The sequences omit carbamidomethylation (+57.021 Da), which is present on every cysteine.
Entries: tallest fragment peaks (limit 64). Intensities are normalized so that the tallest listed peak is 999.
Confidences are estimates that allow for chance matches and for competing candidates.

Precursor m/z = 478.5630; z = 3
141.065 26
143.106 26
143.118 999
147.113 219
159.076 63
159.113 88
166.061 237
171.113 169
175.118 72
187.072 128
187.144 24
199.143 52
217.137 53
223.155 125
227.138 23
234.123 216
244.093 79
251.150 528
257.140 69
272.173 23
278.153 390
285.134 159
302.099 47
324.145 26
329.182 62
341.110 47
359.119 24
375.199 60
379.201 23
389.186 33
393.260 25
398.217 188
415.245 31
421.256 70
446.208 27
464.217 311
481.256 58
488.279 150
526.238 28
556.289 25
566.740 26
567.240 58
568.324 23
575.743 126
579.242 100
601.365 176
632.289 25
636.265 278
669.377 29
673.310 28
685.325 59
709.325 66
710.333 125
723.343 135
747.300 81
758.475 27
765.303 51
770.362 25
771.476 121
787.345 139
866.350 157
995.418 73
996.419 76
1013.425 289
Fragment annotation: 147.113 is y(1), 278.153 is y(2), 464.217 is y(4), 579.242 is y(5), 636.265 is y(6), 765.303 is y(7), 866.350 is y(8), 1013.425 is y(9), 575.743 is y(10)(2+), 632.289 is y(11)(2+), 171.113 is b(2), 421.256 is b(4), 568.324 is b(5), 669.377 is b(6), 389.186 is y(3)-H2O, 446.208 is y(4)-H2O, 747.300 is y(7)-H2O, 995.418 is y(9)-H2O, 566.740 is y(10)-H2O(2+), 143.118 is a(2), 393.260 is a(4), 223.155 is int. IH-CO, 251.150 is int. IH, 257.140 is int. HF-CO, 285.134 is int. HF, 302.099 is int. EGD, 359.119 is int. EGDG, 398.217 is int. IHF, 996.419 is y(9)-H2O+i
Top candidate: GIIHFTEGDGEMK (confidence 99%)
Modified residues: none
Elemental formula: C62H96N16O21S
Backbone bonds with an ion: 10 of 12
Organism: Bdellovibrio bacteriovorus
Precursor neutral mass: 1432.667 Da
Residues whose order the peaks leave open: G1-I2, G10-E11
Likely also present: GEGLIIAER, charge 2, m/z 479.27; its peaks: 175.118 is y(1), 187.072 is b(2), 244.093 is b(3), 375.199 is y(3), 488.279 is y(4), 601.365 is y(5), 771.476 is y(7)

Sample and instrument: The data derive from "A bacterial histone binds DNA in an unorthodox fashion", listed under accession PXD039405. Recorded for this sample: organism: Bdellovibrio bacteriovorus; material: cells; extract: whole cell extract; method: Q Exactive, HCD, 120 min gradient. Digestion was done with trypsin. Fragmentation | HCD.